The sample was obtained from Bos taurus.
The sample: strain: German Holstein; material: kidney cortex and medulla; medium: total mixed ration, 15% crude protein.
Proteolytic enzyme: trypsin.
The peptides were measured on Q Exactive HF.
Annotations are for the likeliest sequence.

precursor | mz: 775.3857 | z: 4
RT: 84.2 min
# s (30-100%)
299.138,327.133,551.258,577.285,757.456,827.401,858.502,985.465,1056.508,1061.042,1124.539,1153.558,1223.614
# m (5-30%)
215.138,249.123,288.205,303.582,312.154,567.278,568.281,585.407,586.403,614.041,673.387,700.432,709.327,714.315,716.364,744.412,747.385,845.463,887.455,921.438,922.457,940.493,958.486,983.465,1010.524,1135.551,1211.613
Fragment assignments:
y2 +IR: 288.205
y5 +ALL: 585.407
y6 +D: 700.432
y7 +G: 757.456
y8 +T: 858.502
y13^2: 716.364
y16^2 +LND: 887.455
y18^2 +FV: 1010.524
y19^2 +T: 1061.042
b6: 551.258
Candidate peptides:
1. ASPGHTPGC[Propionamide]VTFVLNDHSMAFTGDALLIR (90%)
Molecular formula: C136H212N38O41S2 | Precursor error: +0.8 ppm | Cleavages seen: 10 of 28 | Source protein: Persulfide dioxygenase ETHE1, mitochondrial (ETHE1, Q3T094) | Protein positions: 131-159 | Organism: Bos taurus | Neutral mass: 3097.514 Da | Residues whose order the peaks leave open: A1-T6, P7-V10, F12-V13, L14-D16, H17-F21, A25-L27, I28-R29